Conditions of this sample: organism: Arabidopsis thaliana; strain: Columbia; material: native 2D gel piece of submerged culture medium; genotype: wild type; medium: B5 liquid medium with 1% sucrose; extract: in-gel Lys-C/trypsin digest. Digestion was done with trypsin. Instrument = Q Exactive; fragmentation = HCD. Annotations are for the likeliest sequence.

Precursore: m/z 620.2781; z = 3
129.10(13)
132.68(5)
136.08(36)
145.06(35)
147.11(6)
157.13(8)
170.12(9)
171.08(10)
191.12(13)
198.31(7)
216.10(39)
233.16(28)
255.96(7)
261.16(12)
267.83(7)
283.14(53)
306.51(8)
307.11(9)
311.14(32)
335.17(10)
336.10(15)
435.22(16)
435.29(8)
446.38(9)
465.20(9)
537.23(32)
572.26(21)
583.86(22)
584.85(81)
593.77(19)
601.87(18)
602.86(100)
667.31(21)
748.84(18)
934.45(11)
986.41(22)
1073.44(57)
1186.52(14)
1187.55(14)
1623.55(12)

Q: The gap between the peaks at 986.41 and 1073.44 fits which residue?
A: A gap of 87.03 fits serine (S), residue mass 87.03.

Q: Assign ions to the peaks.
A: y1-H2O 129.10, Imm-Y 136.08, b2 145.06, y1 147.11, b3 216.10, y7 2+ 465.20, y9 2+ 537.23, y4 572.26, y10 2+ 593.77, y11 2+ 667.31, y12 2+ 748.84, y8 986.41, y9 1073.44, y10 1186.52

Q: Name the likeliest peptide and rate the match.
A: SGAFYFISGNQDHC[+57.0215]QK (very strong)

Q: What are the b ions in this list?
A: b2 and b3.

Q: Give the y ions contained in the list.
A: y1, y4, y7, y8, y9, y10, y11 and y12.

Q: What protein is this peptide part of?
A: Early nodulin-like protein 1 (ENODL1, Q9FN39, Arabidopsis thaliana), residues 104 to 119 (other genes whose proteins hold it: 2).

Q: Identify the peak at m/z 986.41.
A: At m/z 986.41: y8, corresponding to the last 8 residues (GNQDHCQK), charge 1+.